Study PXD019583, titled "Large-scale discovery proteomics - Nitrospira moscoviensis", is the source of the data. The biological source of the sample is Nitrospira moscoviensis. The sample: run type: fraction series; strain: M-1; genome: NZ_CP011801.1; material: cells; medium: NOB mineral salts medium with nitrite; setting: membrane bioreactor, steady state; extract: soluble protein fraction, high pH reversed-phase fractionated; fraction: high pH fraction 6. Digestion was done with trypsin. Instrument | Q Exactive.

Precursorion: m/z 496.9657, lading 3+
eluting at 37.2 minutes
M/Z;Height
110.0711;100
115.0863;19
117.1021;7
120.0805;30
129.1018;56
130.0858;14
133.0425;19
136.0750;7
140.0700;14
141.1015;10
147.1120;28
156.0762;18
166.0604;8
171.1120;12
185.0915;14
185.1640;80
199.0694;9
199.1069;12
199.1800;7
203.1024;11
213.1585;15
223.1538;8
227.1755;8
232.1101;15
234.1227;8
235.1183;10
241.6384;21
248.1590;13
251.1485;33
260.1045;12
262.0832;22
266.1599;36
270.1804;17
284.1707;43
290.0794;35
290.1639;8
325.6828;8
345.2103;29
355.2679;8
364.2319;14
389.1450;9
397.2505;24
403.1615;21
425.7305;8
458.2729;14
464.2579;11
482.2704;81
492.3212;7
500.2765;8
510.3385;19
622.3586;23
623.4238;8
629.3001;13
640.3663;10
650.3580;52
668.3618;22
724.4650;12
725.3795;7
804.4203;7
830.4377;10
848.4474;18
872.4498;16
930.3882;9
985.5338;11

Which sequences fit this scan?
ETIRPAPTLILHK 99%

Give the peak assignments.
immonium H 110.0711
y1-H2O+ 129.1018
y1-NH3+ 130.0858
y1+ 147.1120
a2+ 203.1024
b4-H2O++ 241.6384
y2-H2O+ 266.1599
y2+ 284.1707
b5-H2O++ 290.1639
b6-H2O++ 325.6828
ILH internal 364.2319
y3+ 397.2505
b4-H2O+ 482.2704
b4+ 500.2765
y4+ 510.3385
y5+ 623.4238
b6-H2O+ 650.3580
b6+ 668.3618
y6+ 724.4650
b8-H2O+ 848.4474

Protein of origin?
Alanine--tRNA ligase (alaS, A0A0K2GD80), residues 523 to 535.

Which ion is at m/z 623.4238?
The peak at m/z 623.4238 is the ion y5+, which here means the last 5 residues (LILHK), charge 1+.

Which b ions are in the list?
b4 and b6.

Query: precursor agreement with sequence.
A theoretical m/z of 496.9681 puts the error at -4.8 ppm.